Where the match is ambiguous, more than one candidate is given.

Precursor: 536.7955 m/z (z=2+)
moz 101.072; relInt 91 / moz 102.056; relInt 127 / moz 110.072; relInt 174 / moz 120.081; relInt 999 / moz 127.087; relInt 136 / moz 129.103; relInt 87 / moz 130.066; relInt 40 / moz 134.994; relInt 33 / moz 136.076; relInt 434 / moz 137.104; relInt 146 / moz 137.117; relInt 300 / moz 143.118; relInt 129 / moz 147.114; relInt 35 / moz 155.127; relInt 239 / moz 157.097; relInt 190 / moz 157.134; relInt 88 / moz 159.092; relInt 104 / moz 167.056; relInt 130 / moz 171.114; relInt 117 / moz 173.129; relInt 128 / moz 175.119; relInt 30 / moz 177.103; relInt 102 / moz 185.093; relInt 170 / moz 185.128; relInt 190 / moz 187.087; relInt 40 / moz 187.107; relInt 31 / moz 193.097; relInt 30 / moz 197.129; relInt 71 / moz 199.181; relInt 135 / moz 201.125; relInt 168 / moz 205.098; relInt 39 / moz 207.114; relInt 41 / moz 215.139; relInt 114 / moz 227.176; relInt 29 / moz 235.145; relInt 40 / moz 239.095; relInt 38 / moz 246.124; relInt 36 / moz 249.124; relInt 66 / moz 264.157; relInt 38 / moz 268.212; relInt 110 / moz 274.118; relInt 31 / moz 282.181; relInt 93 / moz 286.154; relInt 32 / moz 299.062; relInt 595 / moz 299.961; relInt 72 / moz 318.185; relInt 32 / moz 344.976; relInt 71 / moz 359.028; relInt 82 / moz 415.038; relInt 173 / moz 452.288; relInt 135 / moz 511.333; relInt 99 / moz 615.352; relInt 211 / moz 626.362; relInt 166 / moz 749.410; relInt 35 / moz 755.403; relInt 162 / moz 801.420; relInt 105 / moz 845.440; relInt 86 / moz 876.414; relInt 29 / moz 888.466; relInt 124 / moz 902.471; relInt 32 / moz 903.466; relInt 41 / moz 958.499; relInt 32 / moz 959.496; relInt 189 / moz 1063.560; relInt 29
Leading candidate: LGFEDGSVLK[Label:13C(6)15N(2)]
Posterior probability: 99%
Alternatives: none
Modified residues: a heavy SILAC label on K10; Calculated monoisotopic mass: 1071.5692 Da; Mass error: +6.8 ppm; Share of listed intensity explained: 34%; Bond coverage: 7 of 9; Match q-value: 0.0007; Protein match: Ubiquitin carboxyl-terminal hydrolase isozyme L1 (UCHL1, P09936); Protein positions: 106-115; Observed mass: 1071.576 Da; Stretches of unproven order: G6-V8
Peaks accounted for: 102.056 [E immonium] | 120.081 [F immonium] | 137.117 [y1-H2O+] | 143.118 [a2+] | 155.127 [y1+] | 171.114 [b2+] | 268.212 [y2+] | 318.185 [b3+] | 511.333 [y5+] | 626.362 [y6+] | 755.403 [y7+] | 902.471 [y8+] | 959.496 [y9+]

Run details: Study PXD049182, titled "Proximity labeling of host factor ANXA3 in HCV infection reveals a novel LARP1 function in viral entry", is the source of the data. Sample details: organism: Homo sapiens; hepatitis C virus; strain: Huh7.5; material: cell lysate streptavidin pull-down; extract: biotinylated proteins, streptavidin enrichment, in-gel trypsin digest. Proteolysis was carried out with trypsin. Recorded with HCD fragmentation (instrument: Q Exactive).